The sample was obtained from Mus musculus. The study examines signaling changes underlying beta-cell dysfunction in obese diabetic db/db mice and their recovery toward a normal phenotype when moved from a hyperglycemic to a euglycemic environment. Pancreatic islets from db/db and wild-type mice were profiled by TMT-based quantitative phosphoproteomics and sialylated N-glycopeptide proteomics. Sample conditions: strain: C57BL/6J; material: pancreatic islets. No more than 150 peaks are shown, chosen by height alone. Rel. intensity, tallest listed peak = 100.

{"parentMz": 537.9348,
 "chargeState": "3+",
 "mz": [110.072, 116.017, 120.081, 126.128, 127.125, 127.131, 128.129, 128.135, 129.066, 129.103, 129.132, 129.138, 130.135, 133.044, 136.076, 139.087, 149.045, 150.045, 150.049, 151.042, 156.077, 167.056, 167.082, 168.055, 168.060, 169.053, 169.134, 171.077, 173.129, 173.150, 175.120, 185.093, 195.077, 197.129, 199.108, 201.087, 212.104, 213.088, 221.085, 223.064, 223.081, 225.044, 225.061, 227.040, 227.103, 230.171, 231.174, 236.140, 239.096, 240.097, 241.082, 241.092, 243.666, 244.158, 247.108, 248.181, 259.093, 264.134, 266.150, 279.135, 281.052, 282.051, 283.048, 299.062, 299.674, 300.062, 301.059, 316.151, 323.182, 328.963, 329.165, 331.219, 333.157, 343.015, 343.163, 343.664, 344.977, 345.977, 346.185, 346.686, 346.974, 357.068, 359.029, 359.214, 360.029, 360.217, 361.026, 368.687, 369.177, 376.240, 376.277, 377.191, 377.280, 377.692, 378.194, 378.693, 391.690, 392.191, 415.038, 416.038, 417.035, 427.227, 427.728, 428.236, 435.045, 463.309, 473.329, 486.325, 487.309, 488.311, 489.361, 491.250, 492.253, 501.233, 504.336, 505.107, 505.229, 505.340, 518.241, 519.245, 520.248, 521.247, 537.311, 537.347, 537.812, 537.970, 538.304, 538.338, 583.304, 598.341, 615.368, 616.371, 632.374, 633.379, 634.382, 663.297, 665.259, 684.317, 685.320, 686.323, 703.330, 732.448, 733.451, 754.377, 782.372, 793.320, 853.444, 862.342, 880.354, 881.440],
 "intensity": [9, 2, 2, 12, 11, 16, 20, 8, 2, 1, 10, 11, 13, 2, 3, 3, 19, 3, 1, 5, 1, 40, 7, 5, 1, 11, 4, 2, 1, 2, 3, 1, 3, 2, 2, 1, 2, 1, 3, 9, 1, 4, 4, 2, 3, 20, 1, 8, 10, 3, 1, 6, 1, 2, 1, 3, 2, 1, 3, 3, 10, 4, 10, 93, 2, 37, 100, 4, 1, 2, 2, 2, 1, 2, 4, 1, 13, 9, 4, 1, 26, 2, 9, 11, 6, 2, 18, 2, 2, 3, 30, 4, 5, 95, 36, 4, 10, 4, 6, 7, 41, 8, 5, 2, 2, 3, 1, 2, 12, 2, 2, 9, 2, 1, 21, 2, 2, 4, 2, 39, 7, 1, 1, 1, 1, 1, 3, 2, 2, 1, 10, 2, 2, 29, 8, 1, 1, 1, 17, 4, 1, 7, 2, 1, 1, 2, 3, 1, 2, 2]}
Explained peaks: {"376.28": "y1", "504.34": "y2", "633.38": "y3", "732.45": "y4", "359.21": "b1", "519.25": "b2", "880.35": "b5", "486.33": "y2-H2O", "487.31": "y2-NH3", "244.16": "y2-NH3²⁺", "615.37": "y3-H2O", "501.23": "b2-H2O", "685.32": "b4-H3PO4", "782.37": "b5-H3PO4", "862.34": "b5-H2O", "881.44": "b6-H3PO4", "331.22": "a1", "491.25": "a2", "133.04": "immonium C(cam)", "230.17": "whole tag", "126.13": "reporter", "127.13": "reporter", "127.13": "reporter", "128.13": "reporter", "128.14": "reporter", "129.13": "reporter", "129.14": "reporter", "130.14": "reporter", "231.17": "whole tag M+1", "360.22": "b1 M+1", "377.28": "y1 M+1", "488.31": "y2-NH3 M+1", "492.25": "a2 M+1", "505.34": "y2 M+1", "520.25": "b2 M+1", "521.25": "b2 M+2", "616.37": "y3-H2O M+1", "634.38": "y3 M+1", "686.32": "b4-H3PO4 M+1", "733.45": "y4 M+1"}
Sequence: [TMT6plex]-EC[Carbamidomethyl]PS[Phospho]PVEQK[TMT6plex] [0.99]
Mods: a TMT 6/10/11-plex tag on the N-terminus, carbamidomethylation on C2, phosphorylation on S4 and a TMT 6/10/11-plex tag on K9
Theoretical neutral mass: 1610.7781 Da
Mass error: +2.8 ppm
Explained intensity: 30%
Protein match: OTU domain-containing protein 4 (Otud4, B2RRE7)